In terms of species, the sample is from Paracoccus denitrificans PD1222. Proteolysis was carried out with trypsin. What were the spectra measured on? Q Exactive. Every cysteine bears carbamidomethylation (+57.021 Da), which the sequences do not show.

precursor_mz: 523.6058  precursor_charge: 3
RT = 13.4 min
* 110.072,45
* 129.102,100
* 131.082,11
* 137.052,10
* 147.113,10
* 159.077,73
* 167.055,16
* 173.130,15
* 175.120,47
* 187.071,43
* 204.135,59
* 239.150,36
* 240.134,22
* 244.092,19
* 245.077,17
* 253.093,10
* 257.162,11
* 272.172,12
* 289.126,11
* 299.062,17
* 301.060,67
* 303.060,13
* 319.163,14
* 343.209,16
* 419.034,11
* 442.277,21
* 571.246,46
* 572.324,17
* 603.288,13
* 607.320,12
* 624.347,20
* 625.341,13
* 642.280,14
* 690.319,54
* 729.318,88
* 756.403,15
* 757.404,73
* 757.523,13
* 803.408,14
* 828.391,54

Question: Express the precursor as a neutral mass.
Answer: 1567.796 Da; that is (m/z − 1.00728) times 3.

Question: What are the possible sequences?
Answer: QKGGAVTVVSAHDDGK
Probability correct: 99%

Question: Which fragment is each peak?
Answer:
y1-H2O: 129.102
y7: 729.318
y2: 204.135
y8: 828.391
y5: 571.246
Imm-H: 110.072
b2-H2O: 239.150
b2-NH3: 240.134
b7-H2O: 624.347
y6: 642.280
y3: 319.163
b7-NH3: 625.341
b2: 257.162
y1: 147.113

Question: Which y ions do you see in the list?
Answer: y1, y2, y3, y5, y6, y7 and y8.

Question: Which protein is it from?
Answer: Amino acid/amide ABC transporter substrate-binding protein, HAAT family (Pden_3932, A1B904), residues 188 to 203.